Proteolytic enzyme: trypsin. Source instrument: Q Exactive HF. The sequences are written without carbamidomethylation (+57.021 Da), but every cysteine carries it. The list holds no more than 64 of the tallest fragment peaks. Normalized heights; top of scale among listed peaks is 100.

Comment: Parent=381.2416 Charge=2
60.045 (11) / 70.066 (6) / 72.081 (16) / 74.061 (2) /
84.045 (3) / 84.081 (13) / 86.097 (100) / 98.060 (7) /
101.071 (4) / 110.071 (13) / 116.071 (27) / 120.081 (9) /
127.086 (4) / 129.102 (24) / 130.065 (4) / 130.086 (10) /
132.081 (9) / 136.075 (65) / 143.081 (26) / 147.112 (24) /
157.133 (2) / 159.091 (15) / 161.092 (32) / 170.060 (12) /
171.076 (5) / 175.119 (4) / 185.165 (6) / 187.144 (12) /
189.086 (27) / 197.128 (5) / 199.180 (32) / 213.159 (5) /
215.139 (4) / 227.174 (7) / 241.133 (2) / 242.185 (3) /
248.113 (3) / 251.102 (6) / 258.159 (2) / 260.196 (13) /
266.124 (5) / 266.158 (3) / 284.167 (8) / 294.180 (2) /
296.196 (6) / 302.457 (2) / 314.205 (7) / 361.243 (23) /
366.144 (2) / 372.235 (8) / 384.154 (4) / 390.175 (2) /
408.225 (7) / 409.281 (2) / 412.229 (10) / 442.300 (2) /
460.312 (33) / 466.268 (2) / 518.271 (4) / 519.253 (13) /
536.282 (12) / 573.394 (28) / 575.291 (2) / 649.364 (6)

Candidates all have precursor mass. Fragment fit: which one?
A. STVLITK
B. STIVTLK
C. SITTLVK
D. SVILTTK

Answer B: STIVTLK. b and y ion matches: 4 for A, 6 for B, 2 for C and 1 for D.

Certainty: 99%
Annotation: imm. L/I (86.097); y4+ (460.312); a2+ (161.092); y5+ (573.394); b2+ (189.086); y1+ (147.112); y1-H2O+ (129.102); y3+ (361.243); imm. V (72.081); y2+ (260.196); imm. K-NH3 (84.081); int(TI-CO) (187.144); a1+ (60.045); y1-NH3+ (130.086); precursor-H2O++ (372.235); int(TIV) (314.205); int(IV-CO) (185.165); int(TIV-H2O) (296.196); int(TI-H2O) (197.128); b2-H2O+ (171.076); int(IV) (213.159); int(TI) (215.139); y2-H2O+ (242.185); imm. T (74.061); y4-H2O+ (442.300)